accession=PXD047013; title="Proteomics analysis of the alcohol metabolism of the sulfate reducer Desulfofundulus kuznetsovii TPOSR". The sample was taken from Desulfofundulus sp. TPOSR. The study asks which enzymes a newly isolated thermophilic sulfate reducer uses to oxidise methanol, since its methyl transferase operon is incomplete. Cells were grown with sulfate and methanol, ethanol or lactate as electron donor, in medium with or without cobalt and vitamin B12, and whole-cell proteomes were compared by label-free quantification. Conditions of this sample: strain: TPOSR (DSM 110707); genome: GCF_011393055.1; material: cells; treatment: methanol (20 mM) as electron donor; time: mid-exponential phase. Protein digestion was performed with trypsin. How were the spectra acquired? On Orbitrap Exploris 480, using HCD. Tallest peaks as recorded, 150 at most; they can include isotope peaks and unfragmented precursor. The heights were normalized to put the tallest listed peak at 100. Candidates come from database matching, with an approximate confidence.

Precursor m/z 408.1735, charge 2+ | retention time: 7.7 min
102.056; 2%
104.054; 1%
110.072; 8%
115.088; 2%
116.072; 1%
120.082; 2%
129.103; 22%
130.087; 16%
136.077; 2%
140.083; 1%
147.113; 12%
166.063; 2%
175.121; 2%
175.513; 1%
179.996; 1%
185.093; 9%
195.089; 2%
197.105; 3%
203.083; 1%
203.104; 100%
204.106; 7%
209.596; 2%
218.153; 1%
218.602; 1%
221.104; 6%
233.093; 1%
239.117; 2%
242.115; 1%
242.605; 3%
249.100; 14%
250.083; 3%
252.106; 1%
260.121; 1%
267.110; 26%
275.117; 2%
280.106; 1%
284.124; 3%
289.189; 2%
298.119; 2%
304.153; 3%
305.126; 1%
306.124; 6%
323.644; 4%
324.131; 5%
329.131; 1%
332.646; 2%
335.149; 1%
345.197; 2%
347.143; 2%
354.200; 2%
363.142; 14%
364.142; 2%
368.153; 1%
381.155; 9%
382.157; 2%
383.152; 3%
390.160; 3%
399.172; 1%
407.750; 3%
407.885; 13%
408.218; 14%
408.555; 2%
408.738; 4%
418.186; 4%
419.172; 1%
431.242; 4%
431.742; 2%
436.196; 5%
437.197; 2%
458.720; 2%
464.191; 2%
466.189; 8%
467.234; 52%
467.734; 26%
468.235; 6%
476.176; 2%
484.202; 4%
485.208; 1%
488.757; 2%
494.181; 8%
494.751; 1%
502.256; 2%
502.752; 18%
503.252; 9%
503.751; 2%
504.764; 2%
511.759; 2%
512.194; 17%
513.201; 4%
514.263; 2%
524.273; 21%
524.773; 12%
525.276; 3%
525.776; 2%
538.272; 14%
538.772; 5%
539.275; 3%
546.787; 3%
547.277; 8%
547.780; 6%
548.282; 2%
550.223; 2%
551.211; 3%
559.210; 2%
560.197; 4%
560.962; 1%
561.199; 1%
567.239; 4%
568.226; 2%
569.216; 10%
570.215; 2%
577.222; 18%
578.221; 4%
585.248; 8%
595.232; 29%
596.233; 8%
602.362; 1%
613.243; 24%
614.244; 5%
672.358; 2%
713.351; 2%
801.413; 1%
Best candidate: EHGGMTPS - strong
Mods: none
Error: +5.5 ppm
Share of listed intensity explained: 43%
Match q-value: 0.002
Observed mass: 814.332 Da
Termini: one end was not made by the enzyme
Annotated peaks:
ion	m/z
a1	102.06
imm M	104.05
imm H	110.07
y2-H2O	185.09
internal HG	195.09
y2	203.10
y2 M+1	204.11
a2	239.12
b2-H2O	249.10
b2	267.11
b6-H2O^2	298.12
y3	304.15
b3-H2O	306.12
b3	324.13
internal GGMT	347.14
b4-H2O	363.14
b4-H2O M+1	364.14
b4	381.16
b4 M+1	382.16
internal HGGM	383.15
parent-H2O^2	399.17
a5	484.20
a5 M+1	485.21
b5-H2O	494.18
b5	512.19
b5 M+1	513.20
a6	585.25
b6-H2O	595.23
b6-H2O M+1	596.23
b6	613.24
b6 M+1	614.24